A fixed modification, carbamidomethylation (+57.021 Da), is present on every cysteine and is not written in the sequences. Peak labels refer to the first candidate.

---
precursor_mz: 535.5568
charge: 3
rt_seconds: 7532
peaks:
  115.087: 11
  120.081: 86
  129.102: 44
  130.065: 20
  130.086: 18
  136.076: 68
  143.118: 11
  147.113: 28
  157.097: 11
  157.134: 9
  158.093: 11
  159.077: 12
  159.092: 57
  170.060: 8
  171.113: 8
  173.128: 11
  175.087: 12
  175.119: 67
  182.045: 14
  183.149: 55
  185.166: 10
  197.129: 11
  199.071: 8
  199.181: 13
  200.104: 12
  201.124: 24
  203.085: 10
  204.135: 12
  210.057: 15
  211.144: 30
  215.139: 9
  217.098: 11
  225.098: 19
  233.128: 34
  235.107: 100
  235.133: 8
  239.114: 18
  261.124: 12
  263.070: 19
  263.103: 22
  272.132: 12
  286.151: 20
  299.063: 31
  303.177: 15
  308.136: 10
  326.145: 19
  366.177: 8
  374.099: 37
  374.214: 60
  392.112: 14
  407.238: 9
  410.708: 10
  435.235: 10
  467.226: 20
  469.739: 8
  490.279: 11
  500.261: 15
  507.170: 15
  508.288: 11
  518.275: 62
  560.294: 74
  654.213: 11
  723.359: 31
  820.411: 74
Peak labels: 175.119 -> y1; 303.177 -> y2; 374.214 -> y3; 560.294 -> y4; 723.359 -> y5; 820.411 -> y6; 410.708 -> y6++; 263.103 -> b2; 507.170 -> b4; 654.213 -> b5; 158.093 -> y1-NH3; 286.151 -> y2-NH3; 235.107 -> a2; 200.104 -> internal AQ; 233.128 -> internal PY-CO; 261.124 -> internal PY; 263.070 -> internal DM(+15.99); 374.099 -> internal EDM(+15.99)-H2O; 392.112 -> internal EDM(+15.99); 120.081 -> immonium F; 136.076 -> immonium Y; 159.092 -> immonium W
Peptide call: DFEDM(+15.99)MPYWAQR (moderate) / DFEDMM(+15.99)PYWAQR (very weak)
The fragments leave the site open.
Protein match: Stress-induced protein 1 (sip-1, Q20363)
Organism: Caenorhabditis elegans

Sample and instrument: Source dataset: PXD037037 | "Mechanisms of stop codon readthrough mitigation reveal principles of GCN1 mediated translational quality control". Species listed for the study: Caenorhabditis elegans and Homo sapiens. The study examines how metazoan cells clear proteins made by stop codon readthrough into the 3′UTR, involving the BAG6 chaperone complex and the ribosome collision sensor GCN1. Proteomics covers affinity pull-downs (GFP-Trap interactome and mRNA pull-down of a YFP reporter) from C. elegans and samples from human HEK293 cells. Enzyme: trypsin. Fragmentation: HCD; instrument: Q Exactive HF.